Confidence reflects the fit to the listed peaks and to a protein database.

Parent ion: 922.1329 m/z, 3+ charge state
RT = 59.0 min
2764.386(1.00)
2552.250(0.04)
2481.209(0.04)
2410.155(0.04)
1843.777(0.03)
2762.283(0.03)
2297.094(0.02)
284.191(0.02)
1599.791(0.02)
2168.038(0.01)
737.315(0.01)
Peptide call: LVAALEAC[Carbamidomethyl]GC[Carbamidomethyl]DKANEILAQKDFLSK
Chance of being right: 0.60
Next best: something else (prob. 0.40)
Interpreted peaks:
2168.038  y(19)
2297.094  y(20)
2410.155  y(21)
2481.209  y(22)
2552.250  y(23)
284.191  b(3)
2764.386  parent

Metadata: enzyme=trypsin.